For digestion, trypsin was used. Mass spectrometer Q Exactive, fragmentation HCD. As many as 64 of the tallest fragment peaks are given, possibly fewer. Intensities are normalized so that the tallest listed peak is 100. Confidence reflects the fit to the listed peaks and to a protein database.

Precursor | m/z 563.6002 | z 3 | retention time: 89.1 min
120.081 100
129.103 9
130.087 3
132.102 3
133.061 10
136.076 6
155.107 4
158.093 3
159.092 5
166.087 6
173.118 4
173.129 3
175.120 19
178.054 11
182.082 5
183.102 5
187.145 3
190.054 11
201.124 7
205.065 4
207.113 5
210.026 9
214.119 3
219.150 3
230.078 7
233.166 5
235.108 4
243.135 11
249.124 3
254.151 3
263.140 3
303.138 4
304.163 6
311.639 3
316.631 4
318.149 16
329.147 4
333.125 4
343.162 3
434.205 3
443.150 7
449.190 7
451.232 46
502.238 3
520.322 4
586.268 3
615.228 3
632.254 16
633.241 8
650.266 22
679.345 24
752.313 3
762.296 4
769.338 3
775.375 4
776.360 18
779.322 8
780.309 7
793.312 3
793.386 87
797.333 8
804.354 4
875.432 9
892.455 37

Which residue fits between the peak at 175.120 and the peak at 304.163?
Here the gap is 129.043, a match for glutamate (E) with its residue mass of 129.043.

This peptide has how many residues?
Residues: 14.

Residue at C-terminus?
The residue is arginine (R).

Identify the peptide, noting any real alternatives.
M[Oxidation]GIMNSFVNDIFER - high, 99%

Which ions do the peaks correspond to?
* 120.08 = F immonium
* 158.09 = y1-NH3
* 175.12 = y1
* 205.07 = b2
* 207.11 = int SF-CO
* 214.12 = int VN
* 230.08 = int ND
* 235.11 = int SF
* 254.15 = b3-CH4SO
* 304.16 = y2
* 318.15 = b3
* 329.15 = int VND
* 333.13 = int MNS
* 343.16 = int NDI
* 434.21 = y3-NH3
* 449.19 = b4
* 451.23 = y3
* 586.27 = b6-CH4SO
* 632.25 = b6-H2O
* 633.24 = b6-NH3
* 650.27 = b6
* 679.35 = y5
* 769.34 = a7
* 775.38 = y6-H2O
* 776.36 = y6-NH3
* 779.32 = b7-H2O
* 780.31 = b7-NH3
* 793.39 = y6
* 797.33 = b7
* 875.43 = y7-NH3
* 892.46 = y7

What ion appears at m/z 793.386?
The peak at m/z 793.386 is y6: the last 6 residues (NDIFER), charge 1+.

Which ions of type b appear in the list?
b2, b3, b4, b6 and b7.